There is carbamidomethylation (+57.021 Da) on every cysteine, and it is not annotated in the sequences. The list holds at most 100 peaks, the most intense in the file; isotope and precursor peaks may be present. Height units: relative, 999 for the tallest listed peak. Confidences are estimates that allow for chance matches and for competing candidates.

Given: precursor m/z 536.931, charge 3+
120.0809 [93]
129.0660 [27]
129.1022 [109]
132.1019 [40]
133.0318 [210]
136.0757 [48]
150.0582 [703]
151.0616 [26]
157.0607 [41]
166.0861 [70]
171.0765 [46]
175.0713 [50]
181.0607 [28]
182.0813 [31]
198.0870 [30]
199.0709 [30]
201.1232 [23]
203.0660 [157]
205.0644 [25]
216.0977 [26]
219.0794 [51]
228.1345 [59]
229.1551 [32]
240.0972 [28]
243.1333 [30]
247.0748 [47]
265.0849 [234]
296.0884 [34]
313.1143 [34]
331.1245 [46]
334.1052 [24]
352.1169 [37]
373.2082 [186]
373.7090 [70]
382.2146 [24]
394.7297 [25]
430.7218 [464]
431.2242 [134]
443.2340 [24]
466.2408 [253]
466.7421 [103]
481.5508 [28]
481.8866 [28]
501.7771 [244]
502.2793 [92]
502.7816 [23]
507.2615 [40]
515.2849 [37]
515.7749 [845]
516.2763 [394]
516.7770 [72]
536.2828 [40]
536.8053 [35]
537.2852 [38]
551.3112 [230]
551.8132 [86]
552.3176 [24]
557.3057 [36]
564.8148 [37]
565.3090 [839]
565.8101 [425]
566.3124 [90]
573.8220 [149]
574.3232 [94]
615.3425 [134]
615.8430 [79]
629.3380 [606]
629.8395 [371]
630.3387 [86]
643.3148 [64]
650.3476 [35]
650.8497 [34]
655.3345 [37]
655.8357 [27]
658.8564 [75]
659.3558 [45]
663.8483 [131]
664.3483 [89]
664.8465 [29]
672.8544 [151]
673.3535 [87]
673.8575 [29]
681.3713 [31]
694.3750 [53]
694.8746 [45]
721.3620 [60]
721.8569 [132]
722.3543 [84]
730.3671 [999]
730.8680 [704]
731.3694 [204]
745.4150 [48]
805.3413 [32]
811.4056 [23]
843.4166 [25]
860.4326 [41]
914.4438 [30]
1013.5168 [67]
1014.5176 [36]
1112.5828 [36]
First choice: IGRRFDDAVVQSDM
Probability correct: 0.99
Modifications: none | Monoisotopic mass: 1607.7726 Da | Share of listed intensity explained: 77% | Bond coverage: 8 of 13 | From protein: Heat shock cognate 71 kDa protein (HSPA8, P11142) | Position in protein: 74-87 | Peptide ends: one end was not made by the enzyme | Order taken from the database: I1-D6
Peak identities: 120.0809 imm(F) | 150.0582 y1 | 151.0616 y1 M+1 | 175.0713 internal SD-CO | 198.0870 internal QS-H2O | 203.0660 internal SD | 216.0977 internal QS | 228.1345 internal VQ | 247.0748 y2-H2O | 265.0849 y2 | 313.1143 internal QSD-H2O | 331.1245 internal QSD | 334.1052 y3-H2O | 352.1169 y3 | 373.2082 b6^2 | 373.7090 b6^2 M+1 | 430.7218 b7^2 | 431.2242 b7^2 M+1 | 466.2408 b8^2 | 466.7421 b8^2 M+1 | 507.2615 b9-NH3^2 | 515.7749 b9^2 | 516.2763 b9^2 M+1 | 516.7770 b9^2 M+2 | 565.3090 b10^2 | 565.8101 b10^2 M+1 | 566.3124 b10^2 M+2 | 629.3380 b11^2 | 629.8395 b11^2 M+1 | 630.3387 b11^2 M+2 | 663.8483 b12-H2O^2 | 664.3483 b12-H2O^2 M+1 | 664.8465 b12-H2O^2 M+2 | 672.8544 b12^2 | 673.3535 b12^2 M+1 | 673.8575 b12^2 M+2 | 721.3620 b13-H2O^2 | 721.8569 b13-NH3^2 | 722.3543 b13-NH3^2 M+1 | 730.3671 b13^2 | 730.8680 b13^2 M+1 | 731.3694 b13^2 M+2 | 745.4150 b6 | 843.4166 b7-NH3 | 860.4326 b7 | 914.4438 b8-NH3 | 1013.5168 b9-NH3 | 1014.5176 b9-NH3 M+1 | 1112.5828 b10-NH3

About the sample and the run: The analysed material came from Homo sapiens. Sample conditions: strain: HEK 293T; extract: chymotrypsin digest. The digesting enzyme was chymotrypsin. Fragmentation was carried out by HCD, with Q Exactive as the instrument.